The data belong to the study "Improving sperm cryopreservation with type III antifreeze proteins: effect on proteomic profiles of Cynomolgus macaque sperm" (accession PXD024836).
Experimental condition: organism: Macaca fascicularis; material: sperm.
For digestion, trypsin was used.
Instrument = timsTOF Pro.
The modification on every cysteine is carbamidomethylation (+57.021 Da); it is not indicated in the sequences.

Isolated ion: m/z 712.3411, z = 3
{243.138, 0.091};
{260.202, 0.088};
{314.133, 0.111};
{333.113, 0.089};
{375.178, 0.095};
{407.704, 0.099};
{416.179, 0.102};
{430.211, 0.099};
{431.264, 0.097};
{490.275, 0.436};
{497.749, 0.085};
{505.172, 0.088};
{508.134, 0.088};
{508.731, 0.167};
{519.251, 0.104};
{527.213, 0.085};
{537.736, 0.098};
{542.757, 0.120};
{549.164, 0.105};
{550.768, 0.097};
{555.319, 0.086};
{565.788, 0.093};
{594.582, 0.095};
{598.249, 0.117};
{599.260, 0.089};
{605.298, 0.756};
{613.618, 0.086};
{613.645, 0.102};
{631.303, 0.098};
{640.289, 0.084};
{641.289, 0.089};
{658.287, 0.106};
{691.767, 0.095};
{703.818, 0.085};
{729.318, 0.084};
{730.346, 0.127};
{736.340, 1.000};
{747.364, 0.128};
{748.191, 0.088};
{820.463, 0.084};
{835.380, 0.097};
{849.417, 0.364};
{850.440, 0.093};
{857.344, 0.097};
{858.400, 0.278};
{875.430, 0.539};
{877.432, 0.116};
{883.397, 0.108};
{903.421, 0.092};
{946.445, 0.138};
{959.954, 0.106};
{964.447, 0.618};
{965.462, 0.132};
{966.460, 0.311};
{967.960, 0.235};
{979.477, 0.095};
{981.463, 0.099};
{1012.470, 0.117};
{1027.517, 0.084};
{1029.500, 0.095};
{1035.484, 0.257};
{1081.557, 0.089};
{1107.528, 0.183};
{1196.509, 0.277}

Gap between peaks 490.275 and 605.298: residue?
The observed gap, 115.023, agrees with the residue mass of aspartate (D), 115.027.

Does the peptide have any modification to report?
Yes. Modification entry: carbamylation on K9.

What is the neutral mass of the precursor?
Neutral mass = 3 × (m/z − 1.00728) = 2134.001 Da.

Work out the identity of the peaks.
490.275 is y4+, 605.298 is y5+ +D, 736.340 is y6+ +M, 849.417 is y7+ +I, 964.447 is y8+ +D, 1035.484 is y9+ +A, 967.960 is y17++, 730.346 is b7+, 858.400 is b8+ +Q, 1029.500 is b9+ +K(carb), 550.768 is b10++ +A, 946.445 is y8-H2O+, 835.380 is y15-NH3++, 1012.470 is b9-NH3+

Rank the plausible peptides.
TVFTHGSQK(carb)AADIMDAMLR
Posterior probability: 90%
Next best: n/a

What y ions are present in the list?
y4, y5, y6, y7, y8, y9 and y17.

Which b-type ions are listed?
b7, b8, b9 and b10.